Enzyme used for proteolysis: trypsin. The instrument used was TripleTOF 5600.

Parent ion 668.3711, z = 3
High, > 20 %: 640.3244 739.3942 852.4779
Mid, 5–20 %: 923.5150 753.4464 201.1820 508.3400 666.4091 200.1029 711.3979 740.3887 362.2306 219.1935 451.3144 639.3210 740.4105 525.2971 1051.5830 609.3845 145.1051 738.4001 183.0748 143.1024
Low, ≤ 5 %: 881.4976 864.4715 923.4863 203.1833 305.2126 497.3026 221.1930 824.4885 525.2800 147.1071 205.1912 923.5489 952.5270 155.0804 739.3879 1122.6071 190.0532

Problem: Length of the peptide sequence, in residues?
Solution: 14 amino acid residues.

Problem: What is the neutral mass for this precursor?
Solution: The expression (m/z − 1.00728) × 3 evaluates to 2002.091 Da.

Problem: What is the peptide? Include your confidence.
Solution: [+304.2054]-GYDVIAQAQSGTGK[+304.2054]
Conf.: 99%

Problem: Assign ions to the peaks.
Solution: AQ internal (200.10), intact tag (305.21), b1 (362.23), y1 (451.31), a2 (497.30), y2 (508.34), b2 (525.30), y3 (609.38), b3 (640.32), y4 (666.41), a4 (711.40), b4 (739.39), y5 (753.45), b5 (852.48), y6-NH3 (864.47), y6 (881.50), b6 (923.52), y7 (952.53), b7 (1051.58), b8 (1122.61)